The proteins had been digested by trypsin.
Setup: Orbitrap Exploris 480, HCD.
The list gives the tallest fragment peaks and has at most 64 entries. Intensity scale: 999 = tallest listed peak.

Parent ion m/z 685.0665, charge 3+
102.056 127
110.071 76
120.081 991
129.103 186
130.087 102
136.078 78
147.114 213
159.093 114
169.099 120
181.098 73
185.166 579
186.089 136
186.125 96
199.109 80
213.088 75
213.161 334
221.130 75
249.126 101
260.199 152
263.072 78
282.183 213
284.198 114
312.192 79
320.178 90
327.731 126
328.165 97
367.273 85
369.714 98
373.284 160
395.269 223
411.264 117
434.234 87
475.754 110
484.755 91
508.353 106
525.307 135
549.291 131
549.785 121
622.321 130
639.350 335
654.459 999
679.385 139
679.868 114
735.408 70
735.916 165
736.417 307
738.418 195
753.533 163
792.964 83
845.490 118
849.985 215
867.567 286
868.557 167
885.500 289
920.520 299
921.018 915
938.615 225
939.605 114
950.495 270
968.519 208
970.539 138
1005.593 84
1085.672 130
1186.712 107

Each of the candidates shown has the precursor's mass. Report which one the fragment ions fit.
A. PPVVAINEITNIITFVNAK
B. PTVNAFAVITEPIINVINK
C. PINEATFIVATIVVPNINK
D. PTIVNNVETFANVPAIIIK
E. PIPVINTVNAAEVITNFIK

Select D (PTIVNNVETFANVPAIIIK). The number of matched b and y ions is 2 for A, 2 for B, 1 for C, 17 for D and 2 for E.

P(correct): 0.99
Peak annotations: 147.114 is y1; 260.199 is y2; 373.284 is y3; 654.459 is y6; 327.731 is y6^2; 753.533 is y7; 867.567 is y8; 938.615 is y9; 1085.672 is y10; 1186.712 is y11; 199.109 is b2; 312.192 is b3; 411.264 is b4; 525.307 is b5; 639.350 is b6; 738.418 is b7; 968.519 is b9; 129.103 is y1-18; 130.087 is y1-17; 181.098 is b2-18; 622.321 is b6-17; 950.495 is b9-18; 284.198 is a3; 679.385 is parent-17^3; 169.099 is int. PA; 185.166 is int. IV-28; 186.089 is int. AN; 213.161 is int. IV; 221.130 is int. TF-28; 249.126 is int. TF; 282.183 is int. PAI; 328.165 is int. VNN; 395.269 is int. PAII; 508.353 is int. PAIII; 102.056 is immonium E; 120.081 is immonium F